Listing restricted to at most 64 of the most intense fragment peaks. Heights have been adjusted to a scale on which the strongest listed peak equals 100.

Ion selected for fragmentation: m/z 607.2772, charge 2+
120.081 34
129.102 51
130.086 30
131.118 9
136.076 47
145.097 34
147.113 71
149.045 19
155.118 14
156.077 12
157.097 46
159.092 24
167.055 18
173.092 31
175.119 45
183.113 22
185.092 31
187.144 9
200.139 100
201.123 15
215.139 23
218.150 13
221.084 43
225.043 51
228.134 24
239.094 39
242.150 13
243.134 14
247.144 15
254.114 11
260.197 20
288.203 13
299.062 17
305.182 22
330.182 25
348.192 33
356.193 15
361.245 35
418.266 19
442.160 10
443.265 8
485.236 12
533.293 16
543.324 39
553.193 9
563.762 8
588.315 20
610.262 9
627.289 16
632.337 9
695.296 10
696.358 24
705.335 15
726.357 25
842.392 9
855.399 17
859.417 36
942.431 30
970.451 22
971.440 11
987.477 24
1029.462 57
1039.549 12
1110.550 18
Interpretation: SPSSEVW(kyn)FDR - very likely
Elemental formula: C53H76N14O19
Calculated monoisotopic mass: 1212.5411 Da
Precursor error: -1.0 ppm
Share of listed intensity explained: 23%
Cleavages seen: 7 of 9
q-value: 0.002
Protein's organism: Homo sapiens
Precursor neutral mass: 1212.540 Da
Order not fixed by the main ion series: W7-D9
Ion assignments: 175.119 y1, 627.289 y4, 726.357 y5, 855.399 y6, 942.431 y7, 1029.462 y8, 563.762 y9 2+, 185.092 b2, 610.262 y4-NH3, 254.114 b3-H2O, 157.097 a2, 120.081 immonium F, 159.092 immonium W

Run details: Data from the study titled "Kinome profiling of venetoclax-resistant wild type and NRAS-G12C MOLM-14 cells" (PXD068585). Sample species: Homo sapiens. The sample: strain: MOLM-14; material: cells; genotype: NRAS G12C; extract: multiplexed kinase inhibitor bead enrichment. Enzyme: trypsin. Instrument: Q Exactive HF; fragmentation: HCD.